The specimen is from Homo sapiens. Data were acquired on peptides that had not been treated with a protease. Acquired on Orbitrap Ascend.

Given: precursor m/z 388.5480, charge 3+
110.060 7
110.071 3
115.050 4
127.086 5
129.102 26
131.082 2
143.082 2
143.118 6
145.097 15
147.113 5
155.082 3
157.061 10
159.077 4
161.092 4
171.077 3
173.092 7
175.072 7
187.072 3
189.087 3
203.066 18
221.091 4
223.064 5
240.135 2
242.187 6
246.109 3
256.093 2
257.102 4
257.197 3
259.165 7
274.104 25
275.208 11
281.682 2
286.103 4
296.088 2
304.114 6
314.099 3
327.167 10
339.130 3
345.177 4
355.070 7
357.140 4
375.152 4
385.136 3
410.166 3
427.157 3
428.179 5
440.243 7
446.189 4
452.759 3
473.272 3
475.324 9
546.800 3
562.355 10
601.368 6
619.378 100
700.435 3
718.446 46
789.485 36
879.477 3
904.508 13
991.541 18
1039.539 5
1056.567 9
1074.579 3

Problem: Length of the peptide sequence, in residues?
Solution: Its length is 12 residues.

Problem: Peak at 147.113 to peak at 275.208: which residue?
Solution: They sit 128.095 apart, and that matches lysine (K) (residue mass 128.095).

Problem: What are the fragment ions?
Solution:
* 129.102 = y1-H2O
* 145.097 = a2
* 147.113 = y1
* 155.082 = b2-H2O
* 157.061 = int SS-H2O
* 159.077 = int DA-CO
* 161.092 = int TS-CO
* 171.077 = int TS-H2O
* 173.092 = b2
* 175.072 = int SS
* 187.072 = int DA
* 189.087 = int TS
* 203.066 = int SD
* 242.187 = int LK
* 256.093 = int SDA-H2O
* 257.197 = y2-H2O
* 274.104 = int SDA
* 275.208 = y2
* 281.682 = y5++
* 286.103 = int TSD-H2O
* 304.114 = int TSD
* 345.177 = int GSSL
* 357.140 = b4-H2O
* 375.152 = b4
* 428.179 = b5-H2O
* 446.189 = b5
* 452.759 = y9++
* 475.324 = y4
* 546.800 = y11++
* 562.355 = y5
* 601.368 = y6-H2O
* 619.378 = y6
* 700.435 = y7-H2O
* 718.446 = y7
* 789.485 = y8
* 904.508 = y9
* 991.541 = y10
* 1074.579 = y11-H2O

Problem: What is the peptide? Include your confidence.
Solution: ATSDAVGSSLKK - very strong

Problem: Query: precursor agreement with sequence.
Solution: Theoretical m/z 388.5471; mass error +2.4 ppm.

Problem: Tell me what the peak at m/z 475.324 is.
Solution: m/z 475.324 is assigned as y4, that is, the last 4 residues (SLKK), charge 1+.

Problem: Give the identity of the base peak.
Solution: The ion observed at m/z 619.378 is y6. It represents the last 6 residues (GSSLKK), charge 1+.